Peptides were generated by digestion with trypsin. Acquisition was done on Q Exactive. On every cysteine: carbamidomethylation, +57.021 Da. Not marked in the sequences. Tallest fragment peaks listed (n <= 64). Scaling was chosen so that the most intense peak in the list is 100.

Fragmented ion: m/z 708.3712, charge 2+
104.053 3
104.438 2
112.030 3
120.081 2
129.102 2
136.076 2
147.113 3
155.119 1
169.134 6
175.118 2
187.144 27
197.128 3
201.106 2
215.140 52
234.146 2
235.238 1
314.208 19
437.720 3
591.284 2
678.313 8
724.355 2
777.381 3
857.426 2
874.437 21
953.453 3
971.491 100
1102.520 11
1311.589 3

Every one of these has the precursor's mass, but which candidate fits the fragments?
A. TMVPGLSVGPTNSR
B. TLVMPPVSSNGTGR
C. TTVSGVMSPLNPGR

Answer B: TLVMPPVSSNGTGR. b and y ions matched in the spectrum: 1 for A, 10 for B and 1 for C.

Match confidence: almost certain
Labelled peaks: 104.05 is immonium M; 175.12 is y1; 187.14 is a2; 197.13 is b2-H2O; 215.14 is b2; 314.21 is b3; 437.72 is y9 2+; 591.28 is y6; 678.31 is y7; 777.38 is y8; 874.44 is y9; 971.49 is y10; 1102.52 is y11